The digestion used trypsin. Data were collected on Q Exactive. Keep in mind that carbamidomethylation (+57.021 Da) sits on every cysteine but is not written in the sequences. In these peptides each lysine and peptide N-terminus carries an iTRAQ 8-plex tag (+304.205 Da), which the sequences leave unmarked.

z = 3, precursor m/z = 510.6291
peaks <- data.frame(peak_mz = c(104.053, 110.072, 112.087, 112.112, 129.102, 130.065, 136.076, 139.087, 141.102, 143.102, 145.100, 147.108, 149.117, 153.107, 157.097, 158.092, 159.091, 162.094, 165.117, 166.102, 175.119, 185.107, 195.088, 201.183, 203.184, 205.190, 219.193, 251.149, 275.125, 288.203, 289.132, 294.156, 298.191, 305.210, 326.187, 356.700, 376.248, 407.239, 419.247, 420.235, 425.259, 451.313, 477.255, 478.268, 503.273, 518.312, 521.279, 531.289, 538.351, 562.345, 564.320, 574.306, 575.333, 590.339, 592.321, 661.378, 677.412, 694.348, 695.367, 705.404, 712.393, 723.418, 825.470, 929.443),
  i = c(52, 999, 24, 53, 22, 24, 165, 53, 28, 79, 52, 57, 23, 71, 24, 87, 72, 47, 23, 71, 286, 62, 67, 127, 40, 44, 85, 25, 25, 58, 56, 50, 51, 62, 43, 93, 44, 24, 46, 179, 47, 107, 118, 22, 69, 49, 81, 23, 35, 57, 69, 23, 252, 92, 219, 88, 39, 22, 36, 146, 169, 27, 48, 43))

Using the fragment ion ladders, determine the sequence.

The precursor sits at m/z 510.6291 with charge 3+, so the neutral mass is 1528.865 Da.

y-ion series, C-terminus onward, starting at 19.018 (water plus a proton):
y1 175.119: +156.101 = R
y3 419.247: +244.128 = a gap consistent with F + P, or L/I + M
y4 518.312: +99.065 = V
y5 575.333: +57.021 = G
y6 712.393: +137.060 = H
y7 825.470: +113.077 = L/I
Step from the last y ion to MH+: 704.40 = an unresolved gap

b-ion ladder, read starting at the N-terminus, from a single proton (1.007):
b1 420.235: +419.228 = D with the terminal +304.21
b2 521.279: +101.044 = T
b3 592.321: +71.042 = A
b4 705.404: +113.083 = L/I

Reading, N- to C-terminus: DTALLHGV[244.128]R (unresolved stretches are given as masses). Read L as L or I.

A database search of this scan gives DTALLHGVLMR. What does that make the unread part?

244.128: LM, 244.125 by calculation
Calculated mass 1528.870 Da; observed 1528.865 Da.

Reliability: 0.99
Assigned peaks: 104.053 immonium M, 110.072 immonium H, 112.087 immonium R-NH3, 129.102 internal-GV-CO, 157.097 internal-GV, 158.092 y1-NH3, 175.119 y1, 195.088 internal-HG, 251.149 y4-NH3++, 289.132 y2-NH3, 294.156 internal-HGV, 305.210 intact tag, 356.700 y6++, 407.239 internal-LHGV, 419.247 y3, 420.235 b1, 503.273 b2-H2O, 518.312 y4, 521.279 b2, 564.320 a3, 574.306 b3-H2O, 575.333 y5, 592.321 b3, 677.412 a4, 695.367 y6-NH3, 705.404 b4, 712.393 y6, 825.470 y7